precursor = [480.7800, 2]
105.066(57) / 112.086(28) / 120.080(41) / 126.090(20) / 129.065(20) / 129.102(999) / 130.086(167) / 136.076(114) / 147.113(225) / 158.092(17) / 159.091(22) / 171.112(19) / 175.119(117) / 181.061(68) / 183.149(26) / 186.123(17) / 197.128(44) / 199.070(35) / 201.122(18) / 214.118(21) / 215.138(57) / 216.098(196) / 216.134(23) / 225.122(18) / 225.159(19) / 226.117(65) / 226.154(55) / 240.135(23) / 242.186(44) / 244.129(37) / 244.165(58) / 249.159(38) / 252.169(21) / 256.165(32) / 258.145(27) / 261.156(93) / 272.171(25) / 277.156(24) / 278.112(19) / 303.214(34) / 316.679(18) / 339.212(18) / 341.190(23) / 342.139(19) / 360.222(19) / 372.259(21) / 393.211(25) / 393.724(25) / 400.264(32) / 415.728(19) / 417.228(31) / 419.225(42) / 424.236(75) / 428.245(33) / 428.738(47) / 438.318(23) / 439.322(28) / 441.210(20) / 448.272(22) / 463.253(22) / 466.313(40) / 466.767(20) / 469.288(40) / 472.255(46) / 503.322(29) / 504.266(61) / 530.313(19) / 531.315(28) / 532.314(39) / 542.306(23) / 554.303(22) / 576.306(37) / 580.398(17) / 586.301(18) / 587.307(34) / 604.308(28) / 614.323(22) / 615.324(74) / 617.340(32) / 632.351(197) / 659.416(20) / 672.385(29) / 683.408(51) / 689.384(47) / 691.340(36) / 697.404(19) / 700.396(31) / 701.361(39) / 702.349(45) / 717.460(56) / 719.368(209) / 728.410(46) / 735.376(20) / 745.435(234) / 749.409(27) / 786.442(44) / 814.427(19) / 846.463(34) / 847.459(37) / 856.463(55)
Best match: IKSQGSVNK 0.90
Mods: none
Elemental formula: C40H73N13O14
Calculated mass: 959.5400 Da
Bond coverage: 5 of 8
Stretches of unproven order: S3-S6
Fragment assignments:
y1-H2O+	129.10
y1+	147.11
y7+	719.37
y1-NH3+	130.09
y2+	261.16
y8++	424.24
y7-NH3+	702.35
b2+	242.19
y7-H2O+	701.36
y8+	847.46
y2-NH3+	244.13
b7+	700.40
y6-H2O+	614.32
b2-NH3+	225.16
y8-NH3++	415.73
y3+	360.22

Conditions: Experimental condition: run type: standard. Dissociation method: HCD. Material: synthetic peptides.